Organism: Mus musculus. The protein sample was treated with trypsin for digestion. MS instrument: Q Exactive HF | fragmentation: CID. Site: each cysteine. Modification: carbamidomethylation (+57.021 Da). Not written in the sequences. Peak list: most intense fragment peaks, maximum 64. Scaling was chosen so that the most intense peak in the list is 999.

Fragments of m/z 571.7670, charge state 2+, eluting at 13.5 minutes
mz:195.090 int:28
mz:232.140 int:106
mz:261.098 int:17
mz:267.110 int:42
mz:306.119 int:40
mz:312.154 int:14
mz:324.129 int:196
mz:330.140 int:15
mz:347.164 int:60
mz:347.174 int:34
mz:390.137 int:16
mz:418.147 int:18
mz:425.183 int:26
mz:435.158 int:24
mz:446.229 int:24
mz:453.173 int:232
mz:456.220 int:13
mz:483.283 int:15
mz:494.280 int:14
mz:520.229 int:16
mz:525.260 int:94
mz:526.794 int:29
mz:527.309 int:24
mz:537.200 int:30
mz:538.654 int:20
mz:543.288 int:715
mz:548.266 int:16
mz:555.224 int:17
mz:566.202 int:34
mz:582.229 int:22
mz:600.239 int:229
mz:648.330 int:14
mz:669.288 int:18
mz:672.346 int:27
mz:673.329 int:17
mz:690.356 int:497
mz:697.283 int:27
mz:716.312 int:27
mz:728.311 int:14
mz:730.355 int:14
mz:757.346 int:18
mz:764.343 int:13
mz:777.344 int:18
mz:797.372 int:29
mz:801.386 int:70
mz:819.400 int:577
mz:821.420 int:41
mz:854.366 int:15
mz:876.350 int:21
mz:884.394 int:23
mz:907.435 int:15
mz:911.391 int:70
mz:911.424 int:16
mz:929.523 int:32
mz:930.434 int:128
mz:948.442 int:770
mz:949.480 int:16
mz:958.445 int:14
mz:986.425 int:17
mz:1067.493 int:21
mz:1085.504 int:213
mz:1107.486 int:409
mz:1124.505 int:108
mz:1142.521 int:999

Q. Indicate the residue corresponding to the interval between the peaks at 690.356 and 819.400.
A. It works out to 129.044, which fits glutamate (E) (residue mass 129.043).

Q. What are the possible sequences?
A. GHEEFPVDGR
Posterior probability: 0.99

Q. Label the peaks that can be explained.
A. y2 232.140, y3 347.164, y4 446.229, y5 543.288, y6 690.356, y7 819.400, y8 948.442, y9 1085.504, b2 195.090, b3 324.129, b4 453.173, b5 600.239, b8 911.391, y3-NH3 330.140, y6-H2O 672.346, y6-NH3 673.329, y7-H2O 801.386, y8-H2O 930.434, y9-H2O 1067.493, b3-H2O 306.119, b4-H2O 435.158, b5-H2O 582.229, p 1142.521, HE internal 267.110, PVD internal 312.154

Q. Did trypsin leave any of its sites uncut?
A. The peptide contains none.